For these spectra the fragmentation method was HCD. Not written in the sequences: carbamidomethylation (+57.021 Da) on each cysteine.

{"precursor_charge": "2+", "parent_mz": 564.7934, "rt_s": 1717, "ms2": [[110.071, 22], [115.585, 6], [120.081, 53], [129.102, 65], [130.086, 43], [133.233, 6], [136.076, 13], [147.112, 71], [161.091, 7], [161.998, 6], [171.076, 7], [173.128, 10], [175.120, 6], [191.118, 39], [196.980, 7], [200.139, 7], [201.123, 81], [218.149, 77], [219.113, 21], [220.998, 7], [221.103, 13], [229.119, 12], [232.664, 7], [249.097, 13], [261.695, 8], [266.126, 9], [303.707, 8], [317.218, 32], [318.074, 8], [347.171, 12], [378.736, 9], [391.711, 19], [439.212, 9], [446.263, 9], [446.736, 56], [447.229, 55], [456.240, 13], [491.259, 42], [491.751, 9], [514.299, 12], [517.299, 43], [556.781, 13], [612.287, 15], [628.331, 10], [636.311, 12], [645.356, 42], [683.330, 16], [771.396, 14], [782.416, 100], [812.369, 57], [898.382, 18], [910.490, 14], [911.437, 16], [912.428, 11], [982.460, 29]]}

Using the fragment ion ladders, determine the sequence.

Neutral mass 1127.572 Da (precursor m/z 564.7934, 2+).

y ladder (C-terminus first), start = water + proton (19.018):
y1 147.112: +128.094 = K
y2 218.149: +71.037 = A
y3 317.218: +99.069 = V
y4 446.263: +129.045 = E
y5 517.299: +71.036 = A
y6 645.356: +128.057 = Q
y7 782.416: +137.060 = H
Difference between MH+ and the last y ion: 346.16 = an unresolved gap

We read the b series from the N-terminus, starting from a proton (1.007):
b2 219.113: +218.106 = possibly A + F (order not shown)
b3 347.171: +128.058 = Q
b5 612.287: +265.116 = possibly H + Q (order not shown)
b6 683.330: +71.043 = A
b7 812.369: +129.039 = E
b8 911.437: +99.068 = V
MH+ - H2O - last b ion: 199.13 = possibly A + K (order not shown)

These steps get as far as (218.106 Da)QHQAEVAK, leaving the gaps open.

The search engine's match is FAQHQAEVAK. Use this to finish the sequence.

FA accounts for the 218.106 gap (calc. 218.106).
Calculated mass 1127.572 Da; observed 1127.572 Da.

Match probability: 0.99
Interpreted peaks: {"110.071": "imm(H)", "120.081": "imm(F)", "129.102": "y1-H2O", "130.086": "y1-NH3", "147.112": "y1", "191.118": "a2", "200.139": "y2-H2O", "201.123": "y2-NH3", "218.149": "y2", "219.113": "b2", "229.119": "internal-EV", "266.126": "internal-QH", "317.218": "y3", "347.171": "b3", "391.711": "y7²⁺", "446.263": "y4", "446.736": "y8-H2O²⁺", "447.229": "y8-NH3²⁺", "491.259": "y9²⁺", "517.299": "y5", "612.287": "b5", "628.331": "y6-NH3", "645.356": "y6", "683.330": "b6", "782.416": "y7", "812.369": "b7", "911.437": "b8"}